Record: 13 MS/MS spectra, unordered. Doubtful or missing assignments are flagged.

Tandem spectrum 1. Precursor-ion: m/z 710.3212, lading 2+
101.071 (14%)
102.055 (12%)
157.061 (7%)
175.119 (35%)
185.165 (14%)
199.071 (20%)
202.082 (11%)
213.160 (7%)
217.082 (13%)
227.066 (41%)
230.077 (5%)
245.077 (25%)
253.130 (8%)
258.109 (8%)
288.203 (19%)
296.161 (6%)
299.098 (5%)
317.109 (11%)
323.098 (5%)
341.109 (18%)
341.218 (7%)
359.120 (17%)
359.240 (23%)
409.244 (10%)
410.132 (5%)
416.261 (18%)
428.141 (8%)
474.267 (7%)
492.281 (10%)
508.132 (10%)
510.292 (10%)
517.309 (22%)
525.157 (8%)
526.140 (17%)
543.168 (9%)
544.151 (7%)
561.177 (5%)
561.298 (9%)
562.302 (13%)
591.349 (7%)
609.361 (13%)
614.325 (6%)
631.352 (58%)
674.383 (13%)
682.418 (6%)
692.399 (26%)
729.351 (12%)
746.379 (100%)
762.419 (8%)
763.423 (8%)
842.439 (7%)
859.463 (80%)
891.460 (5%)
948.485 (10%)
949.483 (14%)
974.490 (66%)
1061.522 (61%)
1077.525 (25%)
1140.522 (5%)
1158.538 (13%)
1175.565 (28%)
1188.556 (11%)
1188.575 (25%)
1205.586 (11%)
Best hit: no reliable match
Measured neutral mass: 1418.628 Da

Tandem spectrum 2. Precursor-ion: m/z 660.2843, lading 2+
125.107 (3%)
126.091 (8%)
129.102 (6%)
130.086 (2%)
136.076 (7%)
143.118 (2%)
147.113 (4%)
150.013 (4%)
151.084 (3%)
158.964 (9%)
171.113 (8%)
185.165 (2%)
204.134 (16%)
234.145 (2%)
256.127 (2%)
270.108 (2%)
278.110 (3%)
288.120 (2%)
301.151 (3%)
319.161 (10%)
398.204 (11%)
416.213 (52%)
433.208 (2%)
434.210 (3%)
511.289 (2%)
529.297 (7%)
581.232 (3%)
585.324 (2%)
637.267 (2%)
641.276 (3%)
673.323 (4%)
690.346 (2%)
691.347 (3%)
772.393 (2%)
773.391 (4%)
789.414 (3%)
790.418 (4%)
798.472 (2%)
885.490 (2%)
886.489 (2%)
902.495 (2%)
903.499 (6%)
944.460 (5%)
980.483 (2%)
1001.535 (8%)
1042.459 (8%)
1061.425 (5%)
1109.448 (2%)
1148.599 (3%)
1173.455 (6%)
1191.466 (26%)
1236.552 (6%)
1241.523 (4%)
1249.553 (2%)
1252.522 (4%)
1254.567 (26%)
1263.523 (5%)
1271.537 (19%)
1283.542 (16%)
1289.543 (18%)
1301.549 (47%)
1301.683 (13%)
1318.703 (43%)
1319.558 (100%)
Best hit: unknown
Measured neutral mass: 1318.554 Da

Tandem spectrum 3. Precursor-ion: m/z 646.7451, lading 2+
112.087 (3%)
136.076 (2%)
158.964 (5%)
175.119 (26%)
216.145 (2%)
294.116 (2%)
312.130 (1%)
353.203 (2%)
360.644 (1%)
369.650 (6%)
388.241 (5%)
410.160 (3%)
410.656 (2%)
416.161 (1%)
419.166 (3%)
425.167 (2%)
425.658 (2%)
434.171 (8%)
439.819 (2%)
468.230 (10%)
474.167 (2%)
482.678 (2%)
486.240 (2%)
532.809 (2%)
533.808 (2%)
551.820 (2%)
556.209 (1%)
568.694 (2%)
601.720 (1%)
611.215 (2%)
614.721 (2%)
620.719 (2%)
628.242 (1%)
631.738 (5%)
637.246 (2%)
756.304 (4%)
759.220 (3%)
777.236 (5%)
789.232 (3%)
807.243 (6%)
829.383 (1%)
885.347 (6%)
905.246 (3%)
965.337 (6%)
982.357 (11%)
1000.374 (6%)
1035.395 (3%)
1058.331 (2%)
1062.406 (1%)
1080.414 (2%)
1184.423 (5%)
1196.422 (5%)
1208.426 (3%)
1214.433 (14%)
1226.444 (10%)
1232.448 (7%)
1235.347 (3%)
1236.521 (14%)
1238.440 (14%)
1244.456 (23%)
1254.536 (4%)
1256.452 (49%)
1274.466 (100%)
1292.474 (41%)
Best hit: unknown
Measured neutral mass: 1291.476 Da

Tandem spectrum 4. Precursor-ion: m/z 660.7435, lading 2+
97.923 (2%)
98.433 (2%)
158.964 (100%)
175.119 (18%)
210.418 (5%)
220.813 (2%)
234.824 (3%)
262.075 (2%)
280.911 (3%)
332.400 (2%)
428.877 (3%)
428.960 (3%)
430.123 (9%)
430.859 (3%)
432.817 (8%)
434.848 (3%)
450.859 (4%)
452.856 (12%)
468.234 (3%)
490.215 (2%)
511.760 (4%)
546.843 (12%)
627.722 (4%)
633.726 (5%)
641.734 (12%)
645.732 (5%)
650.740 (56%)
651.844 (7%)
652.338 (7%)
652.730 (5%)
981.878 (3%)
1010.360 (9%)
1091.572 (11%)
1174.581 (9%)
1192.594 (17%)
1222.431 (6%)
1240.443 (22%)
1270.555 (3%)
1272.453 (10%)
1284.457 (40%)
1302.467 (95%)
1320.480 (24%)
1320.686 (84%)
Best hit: not identified
Measured neutral mass: 1319.472 Da

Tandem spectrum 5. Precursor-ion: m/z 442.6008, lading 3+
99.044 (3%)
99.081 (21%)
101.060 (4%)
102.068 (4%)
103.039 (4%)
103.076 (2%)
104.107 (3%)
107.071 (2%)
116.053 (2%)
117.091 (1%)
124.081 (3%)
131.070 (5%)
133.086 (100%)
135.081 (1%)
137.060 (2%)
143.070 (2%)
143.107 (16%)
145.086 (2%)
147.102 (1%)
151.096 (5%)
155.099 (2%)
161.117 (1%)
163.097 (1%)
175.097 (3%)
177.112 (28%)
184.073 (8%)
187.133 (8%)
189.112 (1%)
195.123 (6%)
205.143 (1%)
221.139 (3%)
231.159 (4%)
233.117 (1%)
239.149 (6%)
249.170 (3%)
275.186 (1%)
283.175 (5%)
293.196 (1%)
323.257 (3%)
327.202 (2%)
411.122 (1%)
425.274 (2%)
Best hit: unidentified
Measured neutral mass: 1324.781 Da

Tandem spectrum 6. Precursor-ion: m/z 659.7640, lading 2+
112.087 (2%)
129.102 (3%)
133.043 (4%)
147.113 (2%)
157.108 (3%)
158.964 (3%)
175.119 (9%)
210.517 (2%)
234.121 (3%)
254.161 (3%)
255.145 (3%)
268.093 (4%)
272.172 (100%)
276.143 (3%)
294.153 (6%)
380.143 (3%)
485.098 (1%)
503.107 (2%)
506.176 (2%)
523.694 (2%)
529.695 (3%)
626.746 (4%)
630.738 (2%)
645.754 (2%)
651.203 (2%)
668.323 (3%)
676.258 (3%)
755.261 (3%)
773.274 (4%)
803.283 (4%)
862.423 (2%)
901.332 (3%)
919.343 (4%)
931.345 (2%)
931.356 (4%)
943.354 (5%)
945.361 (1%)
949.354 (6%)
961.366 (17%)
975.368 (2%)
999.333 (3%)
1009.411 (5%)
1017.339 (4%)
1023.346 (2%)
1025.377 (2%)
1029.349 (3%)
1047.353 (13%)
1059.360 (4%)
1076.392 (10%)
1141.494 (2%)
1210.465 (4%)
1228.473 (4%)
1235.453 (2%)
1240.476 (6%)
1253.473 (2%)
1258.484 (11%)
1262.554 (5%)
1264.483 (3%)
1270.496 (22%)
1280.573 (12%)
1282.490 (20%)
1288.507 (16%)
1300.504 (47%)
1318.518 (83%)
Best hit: no peptide assigned
Measured neutral mass: 1317.513 Da

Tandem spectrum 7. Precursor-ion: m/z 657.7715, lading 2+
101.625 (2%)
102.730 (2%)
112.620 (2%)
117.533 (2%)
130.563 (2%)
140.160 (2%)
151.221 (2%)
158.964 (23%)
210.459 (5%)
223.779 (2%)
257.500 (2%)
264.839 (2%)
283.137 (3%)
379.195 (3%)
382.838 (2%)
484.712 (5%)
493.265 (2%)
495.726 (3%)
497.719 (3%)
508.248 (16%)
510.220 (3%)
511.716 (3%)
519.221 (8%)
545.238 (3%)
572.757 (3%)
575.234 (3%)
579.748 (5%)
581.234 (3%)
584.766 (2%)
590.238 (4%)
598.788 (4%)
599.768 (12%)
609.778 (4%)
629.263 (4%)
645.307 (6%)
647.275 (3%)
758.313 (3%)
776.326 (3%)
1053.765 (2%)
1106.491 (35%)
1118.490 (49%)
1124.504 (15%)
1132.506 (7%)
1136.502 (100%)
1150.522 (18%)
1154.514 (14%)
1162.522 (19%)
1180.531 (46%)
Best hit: no reliable match
Measured neutral mass: 1313.528 Da

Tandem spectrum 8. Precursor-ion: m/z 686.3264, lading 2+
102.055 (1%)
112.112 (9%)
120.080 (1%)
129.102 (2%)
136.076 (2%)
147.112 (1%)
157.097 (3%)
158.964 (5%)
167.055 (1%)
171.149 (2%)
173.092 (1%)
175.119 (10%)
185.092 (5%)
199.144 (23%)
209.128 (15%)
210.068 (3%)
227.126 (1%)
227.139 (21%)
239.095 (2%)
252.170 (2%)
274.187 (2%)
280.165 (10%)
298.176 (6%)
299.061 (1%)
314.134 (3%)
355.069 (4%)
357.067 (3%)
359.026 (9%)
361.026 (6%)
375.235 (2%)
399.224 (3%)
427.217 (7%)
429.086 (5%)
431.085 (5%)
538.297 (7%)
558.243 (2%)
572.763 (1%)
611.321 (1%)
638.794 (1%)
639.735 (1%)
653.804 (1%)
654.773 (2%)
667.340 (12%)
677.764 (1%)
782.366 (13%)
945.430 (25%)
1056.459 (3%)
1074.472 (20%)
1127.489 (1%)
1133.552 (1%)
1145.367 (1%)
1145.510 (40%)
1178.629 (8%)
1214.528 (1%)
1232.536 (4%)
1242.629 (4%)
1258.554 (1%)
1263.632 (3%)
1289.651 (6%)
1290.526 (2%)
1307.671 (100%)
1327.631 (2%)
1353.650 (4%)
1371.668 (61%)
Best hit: unknown
Measured neutral mass: 1370.638 Da

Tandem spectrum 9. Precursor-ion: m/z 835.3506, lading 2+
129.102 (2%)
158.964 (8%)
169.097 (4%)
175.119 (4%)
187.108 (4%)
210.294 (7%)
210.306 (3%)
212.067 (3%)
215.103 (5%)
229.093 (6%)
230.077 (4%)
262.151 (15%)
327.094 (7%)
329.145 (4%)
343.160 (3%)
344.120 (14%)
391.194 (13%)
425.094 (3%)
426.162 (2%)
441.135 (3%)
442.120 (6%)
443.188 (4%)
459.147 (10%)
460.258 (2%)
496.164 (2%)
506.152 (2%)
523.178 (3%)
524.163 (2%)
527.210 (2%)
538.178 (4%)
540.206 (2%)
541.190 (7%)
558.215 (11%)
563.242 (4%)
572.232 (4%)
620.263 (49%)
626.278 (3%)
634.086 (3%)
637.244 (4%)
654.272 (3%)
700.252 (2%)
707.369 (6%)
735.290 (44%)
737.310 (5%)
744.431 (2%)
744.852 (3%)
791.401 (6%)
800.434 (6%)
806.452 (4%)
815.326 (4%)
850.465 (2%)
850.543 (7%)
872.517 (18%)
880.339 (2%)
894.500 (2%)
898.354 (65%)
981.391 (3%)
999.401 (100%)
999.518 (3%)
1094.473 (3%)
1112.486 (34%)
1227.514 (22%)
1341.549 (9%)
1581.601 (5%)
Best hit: VDNNDLTYDGGDESR (very high, 99%)
Protein's organism: Candidatus Nitrosocaldus
Measured neutral mass: 1668.687 Da
Annotated peaks:
129.102 (2%) <unassigned>
158.964 (8%) <unassigned>
169.097 (4%) <unassigned>
175.119 (4%) <y1>
187.108 (4%) <a2>
210.294 (7%) <unassigned>
210.306 (3%) <unassigned>
212.067 (3%) <unassigned>
215.103 (5%) <b2>
229.093 (6%) <internal-NN>
230.077 (4%) <internal-DN>
262.151 (15%) <y2>
327.094 (7%) <unassigned>
329.145 (4%) <b3>
343.160 (3%) <internal-NDL>
344.120 (14%) <internal-DNN>
391.194 (13%) <y3>
425.094 (3%) <unassigned>
426.162 (2%) <b4-17>
441.135 (3%) <unassigned>
442.120 (6%) <unassigned>
443.188 (4%) <b4>
459.147 (10%) <internal-DNND>
460.258 (2%) <unassigned>
496.164 (2%) <unassigned>
506.152 (2%) <unassigned>
523.178 (3%) <unassigned>
524.163 (2%) <unassigned>
527.210 (2%) <unassigned>
538.178 (4%) <unassigned>
540.206 (2%) <b5-18>
541.190 (7%) <b5-17>
558.215 (11%) <b5>
563.242 (4%) <y5>
572.232 (4%) <unassigned>
620.263 (49%) <y6>
626.278 (3%) <unassigned>
634.086 (3%) <unassigned>
637.244 (4%) <unassigned>
654.272 (3%) <b6-17>
700.252 (2%) <unassigned>
707.369 (6%) <unassigned>
735.290 (44%) <y7>
737.310 (5%) <unassigned>
744.431 (2%) <unassigned>
744.852 (3%) <unassigned>
791.401 (6%) <unassigned>
800.434 (6%) <unassigned>
806.452 (4%) <unassigned>
815.326 (4%) <unassigned>
850.465 (2%) <unassigned>
850.543 (7%) <unassigned>
872.517 (18%) <unassigned>
880.339 (2%) <y8-18>
894.500 (2%) <unassigned>
898.354 (65%) <y8>
981.391 (3%) <y9-18>
999.401 (100%) <y9>
999.518 (3%) <unassigned>
1094.473 (3%) <y10-18>
1112.486 (34%) <y10>
1227.514 (22%) <y11>
1341.549 (9%) <y12>
1581.601 (5%) <unassigned>

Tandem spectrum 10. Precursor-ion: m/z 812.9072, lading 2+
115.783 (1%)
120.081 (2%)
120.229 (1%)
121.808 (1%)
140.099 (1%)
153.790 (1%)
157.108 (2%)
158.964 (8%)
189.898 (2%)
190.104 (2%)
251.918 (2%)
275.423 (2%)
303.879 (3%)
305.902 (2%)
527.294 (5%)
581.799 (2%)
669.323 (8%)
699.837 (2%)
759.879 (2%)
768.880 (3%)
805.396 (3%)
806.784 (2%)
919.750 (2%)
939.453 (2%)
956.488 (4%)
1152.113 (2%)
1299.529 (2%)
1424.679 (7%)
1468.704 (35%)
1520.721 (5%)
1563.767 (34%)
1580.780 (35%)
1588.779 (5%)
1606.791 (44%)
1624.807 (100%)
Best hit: RGGAEYHKGMVYTR (low, 40%); alternatively something unlisted (low, 60%)
Measured neutral mass: 1623.800 Da
Annotated peaks:
115.783 (1%) <unassigned>
120.081 (2%) <unassigned>
120.229 (1%) <unassigned>
121.808 (1%) <unassigned>
140.099 (1%) <unassigned>
153.790 (1%) <unassigned>
157.108 (2%) <y1-18>
158.964 (8%) <unassigned>
189.898 (2%) <unassigned>
190.104 (2%) <unassigned>
251.918 (2%) <unassigned>
275.423 (2%) <unassigned>
303.879 (3%) <unassigned>
305.902 (2%) <unassigned>
527.294 (5%) <unassigned>
581.799 (2%) <unassigned>
669.323 (8%) <y11-17^2+>
699.837 (2%) <unassigned>
759.879 (2%) <unassigned>
768.880 (3%) <unassigned>
805.396 (3%) <unassigned>
806.784 (2%) <unassigned>
919.750 (2%) <unassigned>
939.453 (2%) <b9-17>
956.488 (4%) <b9>
1152.113 (2%) <unassigned>
1299.529 (2%) <unassigned>
1424.679 (7%) <unassigned>
1468.704 (35%) <y13>
1520.721 (5%) <unassigned>
1563.767 (34%) <unassigned>
1580.780 (35%) <unassigned>
1588.779 (5%) <unassigned>
1606.791 (44%) <unassigned>
1624.807 (100%) <precursor>

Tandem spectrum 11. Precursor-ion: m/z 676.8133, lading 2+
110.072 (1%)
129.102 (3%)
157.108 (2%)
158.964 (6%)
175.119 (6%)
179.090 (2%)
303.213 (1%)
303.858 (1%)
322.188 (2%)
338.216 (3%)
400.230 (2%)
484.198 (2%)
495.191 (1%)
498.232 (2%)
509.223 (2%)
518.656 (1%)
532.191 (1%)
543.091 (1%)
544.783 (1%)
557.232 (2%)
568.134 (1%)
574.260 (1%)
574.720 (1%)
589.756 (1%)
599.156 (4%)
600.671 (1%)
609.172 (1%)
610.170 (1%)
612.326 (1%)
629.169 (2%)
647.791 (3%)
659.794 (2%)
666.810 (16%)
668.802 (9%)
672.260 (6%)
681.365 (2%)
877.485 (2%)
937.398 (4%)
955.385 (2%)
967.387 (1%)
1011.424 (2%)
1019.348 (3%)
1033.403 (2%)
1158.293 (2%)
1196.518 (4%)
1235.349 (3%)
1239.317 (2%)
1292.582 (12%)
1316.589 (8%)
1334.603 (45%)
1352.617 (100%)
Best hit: no peptide assigned
Measured neutral mass: 1351.612 Da

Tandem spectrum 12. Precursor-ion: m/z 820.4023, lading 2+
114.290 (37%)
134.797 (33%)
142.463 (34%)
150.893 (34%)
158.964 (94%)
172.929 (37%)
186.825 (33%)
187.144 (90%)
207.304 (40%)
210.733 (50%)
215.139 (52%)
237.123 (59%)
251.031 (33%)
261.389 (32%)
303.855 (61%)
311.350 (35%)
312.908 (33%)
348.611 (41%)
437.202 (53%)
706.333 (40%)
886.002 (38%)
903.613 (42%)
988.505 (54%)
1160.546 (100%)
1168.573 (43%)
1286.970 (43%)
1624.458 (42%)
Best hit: [Gln->pyro-Glu]-QNANLQTAIAEAEQR (low, 45%); alternatively something unlisted (low, 55%)
Measured neutral mass: 1638.790 Da
Annotated peaks:
114.290 (37%) <unassigned>
134.797 (33%) <unassigned>
142.463 (34%) <unassigned>
150.893 (34%) <unassigned>
158.964 (94%) <unassigned>
172.929 (37%) <unassigned>
186.825 (33%) <unassigned>
187.144 (90%) <unassigned>
207.304 (40%) <unassigned>
210.733 (50%) <unassigned>
215.139 (52%) <unassigned>
237.123 (59%) <unassigned>
251.031 (33%) <unassigned>
261.389 (32%) <unassigned>
303.855 (61%) <unassigned>
311.350 (35%) <unassigned>
312.908 (33%) <unassigned>
348.611 (41%) <unassigned>
437.202 (53%) <unassigned>
706.333 (40%) <unassigned>
886.002 (38%) <unassigned>
903.613 (42%) <unassigned>
988.505 (54%) <y9>
1160.546 (100%) <unassigned>
1168.573 (43%) <unassigned>
1286.970 (43%) <unassigned>
1624.458 (42%) <unassigned>

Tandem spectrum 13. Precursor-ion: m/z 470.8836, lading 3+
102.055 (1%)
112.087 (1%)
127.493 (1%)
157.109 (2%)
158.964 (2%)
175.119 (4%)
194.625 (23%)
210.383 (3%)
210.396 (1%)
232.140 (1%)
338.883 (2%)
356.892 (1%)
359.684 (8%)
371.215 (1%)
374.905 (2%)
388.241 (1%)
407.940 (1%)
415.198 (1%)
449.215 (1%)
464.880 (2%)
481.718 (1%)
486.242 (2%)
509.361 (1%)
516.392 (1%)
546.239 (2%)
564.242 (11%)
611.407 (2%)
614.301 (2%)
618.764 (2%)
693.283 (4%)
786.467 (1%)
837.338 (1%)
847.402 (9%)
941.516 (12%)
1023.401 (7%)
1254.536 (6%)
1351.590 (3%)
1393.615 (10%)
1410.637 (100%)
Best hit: no confident match
Measured neutral mass: 1409.629 Da

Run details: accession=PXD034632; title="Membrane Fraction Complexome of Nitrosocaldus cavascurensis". The sample was taken from Candidatus Nitrosocaldus cavascurensis. Protease: trypsin. The instrument was Q Exactive HF. Where isotope peaks gave a fragment's charge, it was converted to its singly charged m/z.